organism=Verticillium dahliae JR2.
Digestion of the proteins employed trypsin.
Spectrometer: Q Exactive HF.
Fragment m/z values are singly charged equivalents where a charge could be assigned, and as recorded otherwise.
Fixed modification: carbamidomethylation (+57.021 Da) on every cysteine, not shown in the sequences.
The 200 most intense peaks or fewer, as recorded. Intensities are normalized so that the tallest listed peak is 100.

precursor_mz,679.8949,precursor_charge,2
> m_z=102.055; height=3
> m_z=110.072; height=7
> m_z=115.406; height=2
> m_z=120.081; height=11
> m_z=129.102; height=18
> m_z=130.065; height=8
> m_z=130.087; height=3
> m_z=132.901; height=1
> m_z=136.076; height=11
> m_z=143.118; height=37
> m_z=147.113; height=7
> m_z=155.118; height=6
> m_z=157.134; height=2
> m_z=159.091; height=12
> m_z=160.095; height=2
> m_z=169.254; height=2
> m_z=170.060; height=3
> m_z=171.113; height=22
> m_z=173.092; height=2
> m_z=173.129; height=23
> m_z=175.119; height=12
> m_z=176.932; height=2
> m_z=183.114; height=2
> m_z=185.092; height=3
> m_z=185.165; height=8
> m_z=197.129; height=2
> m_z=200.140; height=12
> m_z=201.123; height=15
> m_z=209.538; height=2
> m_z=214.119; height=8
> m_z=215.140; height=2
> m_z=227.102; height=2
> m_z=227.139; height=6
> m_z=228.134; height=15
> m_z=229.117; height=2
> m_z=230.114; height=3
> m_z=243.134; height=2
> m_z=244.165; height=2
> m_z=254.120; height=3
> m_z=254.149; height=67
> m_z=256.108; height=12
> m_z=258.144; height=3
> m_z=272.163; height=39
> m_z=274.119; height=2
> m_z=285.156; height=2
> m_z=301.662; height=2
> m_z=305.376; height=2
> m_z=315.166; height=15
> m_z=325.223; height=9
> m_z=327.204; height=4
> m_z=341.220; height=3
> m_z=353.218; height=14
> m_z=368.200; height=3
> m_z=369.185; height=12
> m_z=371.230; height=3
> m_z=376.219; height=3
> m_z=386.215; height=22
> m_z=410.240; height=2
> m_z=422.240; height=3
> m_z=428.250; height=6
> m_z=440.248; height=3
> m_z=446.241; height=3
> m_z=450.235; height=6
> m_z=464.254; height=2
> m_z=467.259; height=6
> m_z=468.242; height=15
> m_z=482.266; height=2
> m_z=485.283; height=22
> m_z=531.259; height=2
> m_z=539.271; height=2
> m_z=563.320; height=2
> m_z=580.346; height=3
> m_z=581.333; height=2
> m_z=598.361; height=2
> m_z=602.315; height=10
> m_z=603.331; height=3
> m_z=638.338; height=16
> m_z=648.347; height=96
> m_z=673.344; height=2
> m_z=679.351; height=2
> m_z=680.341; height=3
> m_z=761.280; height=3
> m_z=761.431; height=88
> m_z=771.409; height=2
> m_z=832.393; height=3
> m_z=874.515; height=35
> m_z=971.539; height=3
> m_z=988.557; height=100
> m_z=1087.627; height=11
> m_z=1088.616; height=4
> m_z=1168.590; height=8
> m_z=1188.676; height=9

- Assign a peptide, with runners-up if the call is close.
  GITVNLIYVNPR 0.99

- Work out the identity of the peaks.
  - 136.076: immonium Y
- 143.118: a2
- 171.113: b2
- 173.129: TV-CO internal
- 175.119: y1
- 183.114: TV-H2O internal
- 197.129: IT-H2O internal
- 200.140: NL-CO internal
- 201.123: TV internal
- 214.119: VN internal
- 215.140: IT internal
- 228.134: NL internal
- 244.165: a3
- 254.149: b3-H2O
- 272.163: b3
- 315.166: TVN internal
- 327.204: VNL internal
- 341.220: NLI internal
- 353.218: b4-H2O
- 369.185: y3-NH3
- 371.230: b4
- 386.215: y3
- 428.250: ITVN internal
- 467.259: b5-H2O
- 468.242: b5-NH3
- 485.283: y4
- 580.346: b6-H2O
- 581.333: b6-NH3
- 598.361: b6
- 648.347: y5
- 761.431: y6
- 971.539: y8-NH3
- 988.557: y8
- 1087.627: b10
- 1188.676: y10

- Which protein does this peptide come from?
  Fatty acid synthase subunit beta (VDGE_00631, A0A444S966), residues 710 to 721; number of other genes with the same peptide: 1.

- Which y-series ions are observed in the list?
  y1, y3, y4, y5, y6, y8 and y10.

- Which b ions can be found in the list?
  b2, b3, b4, b6 and b10.

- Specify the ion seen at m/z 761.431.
  The signal at m/z 761.431 corresponds to y6, namely the last 6 residues (IYVNPR), charge 1+.